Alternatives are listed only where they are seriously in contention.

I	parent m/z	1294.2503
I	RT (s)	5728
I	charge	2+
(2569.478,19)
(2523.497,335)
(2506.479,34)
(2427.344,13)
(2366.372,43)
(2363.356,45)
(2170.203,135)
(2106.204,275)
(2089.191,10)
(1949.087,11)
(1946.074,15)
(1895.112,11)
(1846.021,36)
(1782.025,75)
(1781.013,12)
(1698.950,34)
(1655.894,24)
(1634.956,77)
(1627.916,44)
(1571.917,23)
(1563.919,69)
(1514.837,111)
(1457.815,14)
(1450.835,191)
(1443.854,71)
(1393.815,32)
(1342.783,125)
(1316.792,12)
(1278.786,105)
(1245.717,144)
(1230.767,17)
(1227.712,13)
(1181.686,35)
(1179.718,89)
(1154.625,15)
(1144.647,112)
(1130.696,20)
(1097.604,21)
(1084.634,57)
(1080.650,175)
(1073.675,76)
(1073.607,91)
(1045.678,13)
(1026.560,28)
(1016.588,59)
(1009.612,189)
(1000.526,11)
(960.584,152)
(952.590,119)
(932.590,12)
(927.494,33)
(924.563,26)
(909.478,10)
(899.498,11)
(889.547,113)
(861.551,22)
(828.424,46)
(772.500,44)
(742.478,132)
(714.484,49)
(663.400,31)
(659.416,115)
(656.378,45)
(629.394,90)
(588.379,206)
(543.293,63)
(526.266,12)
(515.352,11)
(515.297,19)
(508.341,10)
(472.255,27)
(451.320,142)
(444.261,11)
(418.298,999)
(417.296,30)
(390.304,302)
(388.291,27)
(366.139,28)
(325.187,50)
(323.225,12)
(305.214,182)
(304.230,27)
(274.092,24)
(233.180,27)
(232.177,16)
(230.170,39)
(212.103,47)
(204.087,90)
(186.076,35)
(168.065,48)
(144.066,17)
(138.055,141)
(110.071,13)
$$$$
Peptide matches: {"[+304.2071]-IPNIFAIGDVVAGPM[+15.9949]LAHK[+304.2071]": "99%"}
Calculated mass: 2586.4853 Da | Intensity explained: 78% | Backbone bonds with an ion: 16 of 18 | Organism: Rattus norvegicus | Order not shown by the fragments: P14-M15
Interpreted peaks:
418.298: b1
390.304: a1
2106.204: y18-CH4SO
588.379: y2
1450.835: y12-CH4SO
1009.612: y7-CH4SO
305.214: whole tag
1080.650: y8-CH4SO
960.584: b6
1245.717: b9
451.320: y1
2170.203: y18
742.478: b4
1342.783: y10
952.590: y6-CH4SO
659.416: y3
889.547: b5
1144.647: y8
1514.837: y12
1278.786: y10-CH4SO
1073.607: y7
629.394: b3
1179.718: y9-CH4SO
1634.956: y14-CH4SO
1073.675: b7
1782.025: y15-CH4SO
1443.854: b11
1563.919: y13-CH4SO
543.293: int PNIFA
1016.588: y6
325.187: int PNI
714.484: a4
212.103: int PN
656.378: int PNIFAI
1627.916: y13
772.500: y4
1846.021: y15
1698.950: y14
1393.815: y11-CH4SO
472.255: int PNIF
1571.917: b13
861.551: a5
1130.696: b8
1457.815: y11
1045.678: a7
110.071: imm. H
1227.712: b9-H2O
932.590: a6
515.352: b2
1895.112: y16-CH4SO

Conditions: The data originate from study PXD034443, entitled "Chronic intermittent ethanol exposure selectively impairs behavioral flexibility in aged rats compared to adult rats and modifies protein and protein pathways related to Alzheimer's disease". Sample from Rattus norvegicus. Cleaved with trypsin. Data acquired on Q Exactive HF.